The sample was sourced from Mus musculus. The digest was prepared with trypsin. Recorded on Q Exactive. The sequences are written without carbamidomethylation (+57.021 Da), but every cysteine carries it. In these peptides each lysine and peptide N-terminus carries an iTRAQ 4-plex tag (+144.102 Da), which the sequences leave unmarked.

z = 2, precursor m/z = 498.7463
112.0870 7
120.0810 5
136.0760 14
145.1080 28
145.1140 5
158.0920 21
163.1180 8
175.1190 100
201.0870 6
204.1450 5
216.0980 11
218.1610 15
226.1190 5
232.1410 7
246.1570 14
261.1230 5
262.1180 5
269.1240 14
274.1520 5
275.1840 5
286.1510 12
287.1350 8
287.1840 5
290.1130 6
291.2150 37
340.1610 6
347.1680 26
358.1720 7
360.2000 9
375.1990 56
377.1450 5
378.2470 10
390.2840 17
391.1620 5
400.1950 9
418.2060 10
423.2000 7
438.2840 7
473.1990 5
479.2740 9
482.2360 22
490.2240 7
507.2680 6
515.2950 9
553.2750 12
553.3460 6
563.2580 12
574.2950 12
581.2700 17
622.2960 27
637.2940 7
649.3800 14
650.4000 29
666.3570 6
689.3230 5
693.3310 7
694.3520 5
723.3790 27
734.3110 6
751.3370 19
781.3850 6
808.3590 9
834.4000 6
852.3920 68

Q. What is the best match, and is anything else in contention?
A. YDVGGGER 0.98

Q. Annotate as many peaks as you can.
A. 175.1190 = y1 | 418.2060 = y4 | 574.2950 = y6 | 689.3230 = y7 | 423.2000 = b2 | 693.3310 = b6 | 158.0920 = y1-NH3 | 286.1510 = y2-H2O | 287.1350 = y2-NH3 | 400.1950 = y4-H2O | 112.0870 = Imm-R-NH3 | 136.0760 = Imm-Y | 145.1080 = tag ion

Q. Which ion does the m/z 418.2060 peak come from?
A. mz=418.2060; ion=y4; description=the last 4 residues (GGER), charge 1+

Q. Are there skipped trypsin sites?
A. No.

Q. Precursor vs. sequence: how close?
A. The theoretical value, m/z 498.7470, yields a relative error of -1.4 ppm.

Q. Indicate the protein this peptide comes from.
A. Tyrosine-protein phosphatase non-receptor type 11 (Ptpn11, P35235), residues 179 to 186.